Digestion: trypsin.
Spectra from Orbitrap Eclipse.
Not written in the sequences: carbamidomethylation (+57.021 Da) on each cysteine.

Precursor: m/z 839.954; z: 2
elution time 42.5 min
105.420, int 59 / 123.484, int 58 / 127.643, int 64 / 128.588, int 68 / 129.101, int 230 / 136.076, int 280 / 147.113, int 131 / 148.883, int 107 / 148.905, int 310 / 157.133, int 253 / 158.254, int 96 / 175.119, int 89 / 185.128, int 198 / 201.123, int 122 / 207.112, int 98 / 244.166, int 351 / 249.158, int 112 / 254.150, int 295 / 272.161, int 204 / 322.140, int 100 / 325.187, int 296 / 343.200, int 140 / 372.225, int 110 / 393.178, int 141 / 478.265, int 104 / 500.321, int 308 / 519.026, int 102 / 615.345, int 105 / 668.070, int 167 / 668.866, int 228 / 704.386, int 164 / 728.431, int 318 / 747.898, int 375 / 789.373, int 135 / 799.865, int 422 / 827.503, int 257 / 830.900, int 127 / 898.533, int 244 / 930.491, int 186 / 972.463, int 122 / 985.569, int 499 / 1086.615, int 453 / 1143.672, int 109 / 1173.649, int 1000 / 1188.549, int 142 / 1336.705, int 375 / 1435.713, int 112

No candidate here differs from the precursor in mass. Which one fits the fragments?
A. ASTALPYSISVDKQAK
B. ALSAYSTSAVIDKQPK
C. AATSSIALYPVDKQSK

Choose B, ALSAYSTSAVIDKQPK. Matched fragment ions of the b and y series: 1 for A, 18 for B and 2 for C.

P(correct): 99%
Annotation: y1-H2O 129.101, Imm-Y 136.076, y1 147.113, a2 157.133, b2 185.128, internal LS 201.123, y2 244.166, b3-H2O 254.150, b3 272.161, internal SAY 322.140, b4-H2O 325.187, b4 343.200, y3 372.225, y4 500.321, y5 615.345, y12^2 668.866, y13^2 704.386, y6 728.431, y14^2 747.898, y7 827.503, y8 898.533, y9 985.569, y10 1086.615, y11 1173.649, y12 1336.705